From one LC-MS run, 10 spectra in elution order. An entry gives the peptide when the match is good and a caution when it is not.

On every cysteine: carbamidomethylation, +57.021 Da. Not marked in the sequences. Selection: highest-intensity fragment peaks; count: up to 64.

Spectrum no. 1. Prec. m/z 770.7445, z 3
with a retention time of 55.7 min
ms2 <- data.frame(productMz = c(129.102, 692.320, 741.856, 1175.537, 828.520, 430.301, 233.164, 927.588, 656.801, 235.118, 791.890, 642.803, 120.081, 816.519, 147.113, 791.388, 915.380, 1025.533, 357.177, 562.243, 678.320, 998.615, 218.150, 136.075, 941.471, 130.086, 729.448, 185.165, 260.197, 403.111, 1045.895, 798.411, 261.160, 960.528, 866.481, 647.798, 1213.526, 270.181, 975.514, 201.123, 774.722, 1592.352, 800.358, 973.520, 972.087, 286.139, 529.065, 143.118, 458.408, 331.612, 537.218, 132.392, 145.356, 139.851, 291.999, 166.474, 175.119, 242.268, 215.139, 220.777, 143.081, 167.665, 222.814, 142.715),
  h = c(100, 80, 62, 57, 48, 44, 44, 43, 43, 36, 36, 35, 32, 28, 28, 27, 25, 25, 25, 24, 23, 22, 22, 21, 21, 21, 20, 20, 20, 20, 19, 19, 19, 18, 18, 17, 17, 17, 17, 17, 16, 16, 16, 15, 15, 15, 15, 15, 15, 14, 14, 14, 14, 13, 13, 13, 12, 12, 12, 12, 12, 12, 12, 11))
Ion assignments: y1-H2O (129.102); b12++ (692.320); b13++ (741.856); b10 (1175.537); y8 (828.520); y4 (430.301); a2 (233.164); y9 (927.588); b11++ (656.801); b14++ isotope (791.890); Imm-F (120.081); y1 (147.113); b14++ (791.388); y19++ (1025.533); IADG internal (357.177); y10 (998.615); y1-NH3 (130.086); y7 (729.448); y2 (260.197); b2 (261.160); b11-H2O++ (647.798); AVV internal (270.181); DGL internal (286.139)
Putative peptide: IFTGHEFLDDHAVVIADGLIK
Confidence: high
Other possibilities: none found
Mods: none
Matched intensity: 54%
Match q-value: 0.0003
Taxon: Escherichia coli

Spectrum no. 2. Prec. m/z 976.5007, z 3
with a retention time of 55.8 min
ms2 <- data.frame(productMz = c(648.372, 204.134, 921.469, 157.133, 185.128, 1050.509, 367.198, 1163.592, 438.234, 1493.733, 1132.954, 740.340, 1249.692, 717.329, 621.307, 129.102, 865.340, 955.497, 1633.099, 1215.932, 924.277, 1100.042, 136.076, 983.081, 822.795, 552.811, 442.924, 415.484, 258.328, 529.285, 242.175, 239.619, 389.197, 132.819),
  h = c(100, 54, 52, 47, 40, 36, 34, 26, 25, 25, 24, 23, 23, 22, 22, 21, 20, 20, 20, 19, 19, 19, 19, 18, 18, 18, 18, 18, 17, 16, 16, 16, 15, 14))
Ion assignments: y6 (648.372); y2 (204.134); y9 (921.469); a2 (157.133); b2 (185.128); y10 (1050.509); y3 (367.198); y11 (1163.592); y4 (438.234); b12 (1249.692); y1-H2O (129.102); Imm-Y (136.076)
Putative peptide: AIIGVMVESHLVEGNQSLESGEPLAYGK
Confidence: high
Other possibilities: none found
Mods: none
Matched intensity: 53%
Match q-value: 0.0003
Taxon: Escherichia coli

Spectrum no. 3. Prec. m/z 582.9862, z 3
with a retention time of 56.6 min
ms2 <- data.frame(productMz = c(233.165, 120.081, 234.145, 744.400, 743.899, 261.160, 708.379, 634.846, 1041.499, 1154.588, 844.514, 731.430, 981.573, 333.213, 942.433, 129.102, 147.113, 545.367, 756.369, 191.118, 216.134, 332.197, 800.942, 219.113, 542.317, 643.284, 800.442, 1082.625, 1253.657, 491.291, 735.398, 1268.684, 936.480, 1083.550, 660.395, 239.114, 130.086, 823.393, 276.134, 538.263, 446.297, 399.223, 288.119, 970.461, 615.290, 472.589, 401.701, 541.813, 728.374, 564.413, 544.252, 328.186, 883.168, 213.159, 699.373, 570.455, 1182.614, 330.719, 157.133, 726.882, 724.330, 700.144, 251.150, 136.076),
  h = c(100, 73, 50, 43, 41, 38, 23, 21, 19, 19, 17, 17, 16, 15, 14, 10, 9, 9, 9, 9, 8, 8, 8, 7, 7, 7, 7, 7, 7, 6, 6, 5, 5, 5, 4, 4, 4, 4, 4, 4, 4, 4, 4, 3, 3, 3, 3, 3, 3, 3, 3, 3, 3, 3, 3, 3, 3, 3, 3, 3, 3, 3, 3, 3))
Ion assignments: a2 (233.165); Imm-F (120.081); y2 (234.145); y14++ isotope (744.400); y14++ (743.899); b2 (261.160); y13++ (708.379); y12++ (634.846); y8 (844.514); y7 (731.430); y9 (981.573); y3 (333.213); y1-H2O (129.102); y1 (147.113); y5 (545.367); AF-CO internal (191.118); y2-H2O (216.134); b3 (332.197); y15++ isotope (800.942); AF internal (219.113); y15++ (800.442); y10 (1082.625); y9++ (491.291); y12 (1268.684); y6 (660.395); TH internal (239.114); y1-NH3 (130.086); AFG internal (276.134); y4 (446.297); LADV internal (399.223); GET internal (288.119); y13+++ (472.589); y10++ (541.813); DVL internal (328.186); VL internal (213.159); y13-H2O++ (699.373); HL internal (251.150)
Putative peptide: FLAFGETHLADVLVSK
Confidence: very high
Other possibilities: none found
Mods: none
Matched intensity: 80%
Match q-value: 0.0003
Taxon: Escherichia coli

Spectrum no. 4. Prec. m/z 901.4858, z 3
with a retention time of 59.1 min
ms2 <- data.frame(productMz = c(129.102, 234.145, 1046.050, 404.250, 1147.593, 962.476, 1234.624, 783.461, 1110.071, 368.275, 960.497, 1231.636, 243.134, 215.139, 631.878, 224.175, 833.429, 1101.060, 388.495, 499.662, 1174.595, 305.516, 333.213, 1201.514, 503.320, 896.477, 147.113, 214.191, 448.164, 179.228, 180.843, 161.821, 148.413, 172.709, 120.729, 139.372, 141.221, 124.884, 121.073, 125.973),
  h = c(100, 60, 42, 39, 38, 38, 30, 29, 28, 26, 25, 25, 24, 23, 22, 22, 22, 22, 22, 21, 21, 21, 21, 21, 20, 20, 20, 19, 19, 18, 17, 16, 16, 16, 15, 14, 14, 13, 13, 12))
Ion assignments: y1-H2O (129.102); y2 (234.145); y4 (404.250); y12 (1147.593); y10 (962.476); y13 (1234.624); b7 (783.461); y23++ (1110.071); y20++ (960.497); LE internal (243.134); LE-CO internal (215.139); b2-H2O (224.175); y23-H2O++ (1101.060); y24++ (1174.595); y3 (333.213); y5 (503.320); y1 (147.113); a2 (214.191)
Putative peptide: KILEEAVSTALELASGKSDGAEVAVSK
Confidence: high
Other possibilities: none found
Mods: none
Matched intensity: 58%
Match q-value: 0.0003
Taxon: Escherichia coli

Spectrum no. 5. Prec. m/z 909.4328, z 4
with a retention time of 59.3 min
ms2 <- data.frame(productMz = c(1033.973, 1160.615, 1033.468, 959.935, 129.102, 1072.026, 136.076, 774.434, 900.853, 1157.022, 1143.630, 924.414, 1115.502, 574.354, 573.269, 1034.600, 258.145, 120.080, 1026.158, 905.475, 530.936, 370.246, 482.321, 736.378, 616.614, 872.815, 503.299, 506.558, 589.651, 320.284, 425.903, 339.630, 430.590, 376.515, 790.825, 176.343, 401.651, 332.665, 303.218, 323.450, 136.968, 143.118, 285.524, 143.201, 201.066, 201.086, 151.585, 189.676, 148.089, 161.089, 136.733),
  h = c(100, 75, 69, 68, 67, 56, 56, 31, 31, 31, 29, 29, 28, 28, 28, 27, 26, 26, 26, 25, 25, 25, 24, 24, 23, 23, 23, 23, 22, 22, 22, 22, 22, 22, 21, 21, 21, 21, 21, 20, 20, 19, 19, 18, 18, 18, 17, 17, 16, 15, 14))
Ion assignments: b18++ isotope (1033.973); y11 (1160.615); b18++ (1033.468); b17++ (959.935); y1-H2O (129.102); Imm-Y (136.076); y7 (774.434); b16++ (924.414); y5 (574.354); PEQAF internal (573.269); GSI internal (258.145); Imm-F (120.080); b16+++ (616.614); b5 (503.299)
Putative peptide: GFKGIM(+15.99)EGEYDHLPEQAFYM(+15.99)VGSIEEAVEKAK
Confidence: low
Other possibilities: none found

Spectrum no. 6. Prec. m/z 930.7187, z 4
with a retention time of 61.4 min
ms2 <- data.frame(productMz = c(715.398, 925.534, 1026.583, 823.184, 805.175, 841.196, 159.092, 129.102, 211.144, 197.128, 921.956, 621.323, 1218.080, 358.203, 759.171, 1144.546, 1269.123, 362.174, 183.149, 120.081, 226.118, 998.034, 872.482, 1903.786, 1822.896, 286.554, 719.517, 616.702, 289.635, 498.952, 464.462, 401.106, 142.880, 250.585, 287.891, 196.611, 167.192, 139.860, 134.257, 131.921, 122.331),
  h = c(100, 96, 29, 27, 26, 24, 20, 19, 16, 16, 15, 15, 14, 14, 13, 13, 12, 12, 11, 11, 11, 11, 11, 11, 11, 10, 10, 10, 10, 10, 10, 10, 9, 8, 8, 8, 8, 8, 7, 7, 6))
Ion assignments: y7 (715.398); y9 (925.534); y10 (1026.583); Imm-W (159.092); y1-H2O (129.102); y7++ (358.203); M(+15.99)IT internal (362.174); Imm-F (120.081); PGA internal (226.118)
Putative peptide: KIGNEKCPVVDTWWQTETGGFM(+15.99)ITPLPGATELK
Confidence: low
Other possibilities: none found

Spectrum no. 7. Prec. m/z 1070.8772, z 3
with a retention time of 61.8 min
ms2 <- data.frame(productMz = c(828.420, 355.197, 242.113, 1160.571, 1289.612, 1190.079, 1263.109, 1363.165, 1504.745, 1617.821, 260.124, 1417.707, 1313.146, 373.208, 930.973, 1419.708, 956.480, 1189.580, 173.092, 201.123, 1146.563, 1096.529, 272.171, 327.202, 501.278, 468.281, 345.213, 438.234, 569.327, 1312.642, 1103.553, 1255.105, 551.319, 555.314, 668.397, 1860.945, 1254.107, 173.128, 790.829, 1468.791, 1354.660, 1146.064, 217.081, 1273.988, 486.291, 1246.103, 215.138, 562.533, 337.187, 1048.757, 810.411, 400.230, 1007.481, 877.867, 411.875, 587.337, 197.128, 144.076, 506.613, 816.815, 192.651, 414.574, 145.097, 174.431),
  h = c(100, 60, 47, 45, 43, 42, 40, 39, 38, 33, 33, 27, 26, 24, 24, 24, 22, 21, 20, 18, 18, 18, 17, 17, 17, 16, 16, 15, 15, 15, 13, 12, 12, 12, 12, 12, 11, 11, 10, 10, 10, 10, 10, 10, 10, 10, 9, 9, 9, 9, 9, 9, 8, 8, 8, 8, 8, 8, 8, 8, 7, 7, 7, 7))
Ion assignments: y7 (828.420); b4-H2O (355.197); b3-H2O (242.113); y10 (1160.571); y11 (1289.612); y22++ isotope (1190.079); y23++ (1263.109); y25++ (1363.165); y13 (1504.745); y14 (1617.821); b3 (260.124); y12 (1417.707); y24++ isotope (1313.146); b4 (373.208); y17++ (930.973); y26++ (1419.708); y8 (956.480); y22++ (1189.580); b2 (173.092); SL internal (201.123); y21++ isotope (1146.563); y20++ (1096.529); y2 (272.171); y4 (501.278); b5-H2O (468.281); a4 (345.213); b6-H2O (569.327); y24++ (1312.642); y9 (1103.553); b7-H2O (668.397); y17 (1860.945); y23-H2O++ (1254.107); SL-CO internal (173.128); y25-NH3++ (1354.660); y21++ (1146.064); SE internal (217.081); b5 (486.291); IT internal (215.138); y7-H2O (810.411); y3 (400.230); b6 (587.337); IT-H2O internal (197.128); a2 (145.097)
Putative peptide: TASLITVFSVSEDGSVLSKEGFQPTETQPR
Confidence: very high
Other possibilities: none found
Mods: none
Matched intensity: 83%
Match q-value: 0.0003
Taxon: Escherichia coli

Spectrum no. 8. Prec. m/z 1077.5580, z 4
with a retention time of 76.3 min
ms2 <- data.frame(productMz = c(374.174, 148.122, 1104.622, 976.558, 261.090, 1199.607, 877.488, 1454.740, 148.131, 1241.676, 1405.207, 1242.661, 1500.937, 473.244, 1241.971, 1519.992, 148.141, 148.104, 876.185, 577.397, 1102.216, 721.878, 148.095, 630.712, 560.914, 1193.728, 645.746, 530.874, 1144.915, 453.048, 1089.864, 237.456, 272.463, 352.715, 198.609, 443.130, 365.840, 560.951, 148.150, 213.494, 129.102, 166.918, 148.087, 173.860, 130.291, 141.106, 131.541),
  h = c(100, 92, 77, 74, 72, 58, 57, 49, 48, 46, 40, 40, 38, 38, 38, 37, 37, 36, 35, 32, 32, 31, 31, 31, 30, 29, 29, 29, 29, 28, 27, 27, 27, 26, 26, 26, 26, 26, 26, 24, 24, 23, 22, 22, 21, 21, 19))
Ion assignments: b3 (374.174); y11 (1104.622); y10 (976.558); b2 (261.090); y9 (877.488); y12 (1241.676); b4 (473.244)
Putative peptide: MELVLKDAQSALTVSETTFGRDFNEALVHQVVVAYAAGAR
Confidence: low
Other possibilities: none found

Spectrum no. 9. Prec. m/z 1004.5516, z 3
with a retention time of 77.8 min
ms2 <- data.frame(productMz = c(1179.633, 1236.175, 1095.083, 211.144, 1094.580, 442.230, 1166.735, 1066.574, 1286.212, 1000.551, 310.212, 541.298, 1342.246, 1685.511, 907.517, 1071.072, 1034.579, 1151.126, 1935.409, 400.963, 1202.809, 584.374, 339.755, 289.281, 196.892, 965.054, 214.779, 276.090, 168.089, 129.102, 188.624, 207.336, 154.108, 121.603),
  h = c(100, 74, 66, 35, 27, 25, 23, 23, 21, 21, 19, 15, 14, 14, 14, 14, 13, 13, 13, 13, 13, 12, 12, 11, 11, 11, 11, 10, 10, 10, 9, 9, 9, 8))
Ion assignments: y22++ (1179.633); y23++ (1236.175); y20++ isotope (1095.083); PL internal (211.144); y20++ (1094.580); b5 (442.230); y10 (1166.735); y18++ (1000.551); PLV internal (310.212); b6 (541.298); y25++ (1342.246); y16++ (907.517); y21++ (1151.126)
Putative peptide: SGSPLVIGLGMGENFIASDQLALLPVTRR
Confidence: high
Other possibilities: none found
Mods: none
Matched intensity: 63%
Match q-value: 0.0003
Taxon: Escherichia coli

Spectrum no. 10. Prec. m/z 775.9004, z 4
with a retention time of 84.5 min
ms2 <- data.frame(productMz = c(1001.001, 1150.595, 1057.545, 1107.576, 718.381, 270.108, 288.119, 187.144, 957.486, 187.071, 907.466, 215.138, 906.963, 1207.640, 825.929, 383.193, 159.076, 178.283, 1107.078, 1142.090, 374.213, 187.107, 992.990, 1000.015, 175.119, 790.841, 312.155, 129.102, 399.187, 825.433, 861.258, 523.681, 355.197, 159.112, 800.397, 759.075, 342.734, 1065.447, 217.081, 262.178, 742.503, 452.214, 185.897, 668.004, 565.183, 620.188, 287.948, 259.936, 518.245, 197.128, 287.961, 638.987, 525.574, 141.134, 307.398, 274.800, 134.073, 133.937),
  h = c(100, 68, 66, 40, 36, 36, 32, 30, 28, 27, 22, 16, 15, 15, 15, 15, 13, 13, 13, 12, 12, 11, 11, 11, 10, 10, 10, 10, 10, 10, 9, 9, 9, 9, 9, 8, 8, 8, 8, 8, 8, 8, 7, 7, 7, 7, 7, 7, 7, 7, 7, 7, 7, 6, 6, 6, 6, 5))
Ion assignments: y18++ (1001.001); y21++ (1150.595); y19++ (1057.545); y13++ (718.381); b3-H2O (270.108); b3 (288.119); TL-CO internal (187.144); y17++ (957.486); b2 (187.071); y16++ isotope (907.466); TL internal (215.138); y16++ (906.963); y15++ isotope (825.929); b4-H2O (383.193); a2 (159.076); y20++ (1107.078); y21-NH3++ (1142.090); y4 (374.213); SV internal (187.107); y1 (175.119); y15++ (825.433); SV-CO internal (159.112); DT internal (217.081); TL-H2O internal (197.128)
Putative peptide: GETLADTISVISTYVDAIVMRHPQEGAAR
Confidence: high
Other possibilities: none found
Mods: none
Matched intensity: 66%
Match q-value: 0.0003
Taxon: Escherichia coli

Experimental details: Biological source: Escherichia coli. Recorded for this sample: material: Fanconi anaemia monoubiquitin ligase complex; extract: SCX fractionation; fraction: SCX 25 to 28. The digestion used trypsin. For these measurements the instrument was Q Exactive.